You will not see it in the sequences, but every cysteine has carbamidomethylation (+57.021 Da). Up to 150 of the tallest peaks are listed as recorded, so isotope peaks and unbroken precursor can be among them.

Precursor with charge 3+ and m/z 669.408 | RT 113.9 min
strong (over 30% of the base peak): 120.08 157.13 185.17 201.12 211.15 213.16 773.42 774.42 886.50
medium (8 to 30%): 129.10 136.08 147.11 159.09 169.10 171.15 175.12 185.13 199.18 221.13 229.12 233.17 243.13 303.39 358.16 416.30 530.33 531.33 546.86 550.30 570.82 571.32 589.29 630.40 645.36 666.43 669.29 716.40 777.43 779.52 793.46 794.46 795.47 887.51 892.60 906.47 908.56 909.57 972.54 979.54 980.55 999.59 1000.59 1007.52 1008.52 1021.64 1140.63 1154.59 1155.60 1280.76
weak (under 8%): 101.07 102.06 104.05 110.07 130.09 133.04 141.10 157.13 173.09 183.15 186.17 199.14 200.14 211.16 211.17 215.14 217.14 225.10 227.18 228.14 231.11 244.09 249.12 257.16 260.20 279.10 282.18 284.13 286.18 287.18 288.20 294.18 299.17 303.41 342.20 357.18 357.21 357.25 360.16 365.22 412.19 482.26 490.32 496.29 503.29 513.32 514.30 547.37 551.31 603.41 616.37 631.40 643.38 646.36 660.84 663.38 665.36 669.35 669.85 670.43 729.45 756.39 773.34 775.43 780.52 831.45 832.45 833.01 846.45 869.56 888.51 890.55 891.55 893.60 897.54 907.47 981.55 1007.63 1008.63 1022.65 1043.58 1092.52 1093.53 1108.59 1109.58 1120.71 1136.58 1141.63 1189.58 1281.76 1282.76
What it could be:
1) VLEGAKKPAIIIGADLLER - 0.99
Formula: C91H160N24O26
Explained intensity: 32%
What each peak is: [(773.42, "y7"), (185.17, "a2"), (886.50, "y8"), (774.42, "y7 isotope"), (213.16, "b2"), (887.51, "y8 isotope"), (999.59, "y9"), (1280.76, "y12"), (530.33, "y4"), (716.40, "y6"), (175.12, "y1"), (1000.59, "y9 isotope"), (645.36, "y5"), (531.33, "y4 isotope"), (1281.76, "y12 isotope"), (1007.63, "b10"), (1120.71, "b11"), (888.51, "y8 2nd isotope"), (775.43, "y7 2nd isotope"), (186.17, "a2 isotope"), (1282.76, "y12 2nd isotope"), (102.06, "imm. E"), (342.20, "b3"), (357.18, "internal IGAD"), (1008.63, "b10 isotope"), (244.09, "internal GAD"), (897.54, "y17²⁺"), (282.18, "internal PAI"), (756.39, "y7-NH3"), (833.01, "y16²⁺"), (646.36, "y5 isotope"), (257.16, "internal GAK")]

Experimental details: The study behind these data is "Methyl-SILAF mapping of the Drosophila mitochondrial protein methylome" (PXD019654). The sample is from Drosophila melanogaster. The protein sample was treated with trypsin for digestion. MS/MS fragmentation: HCD.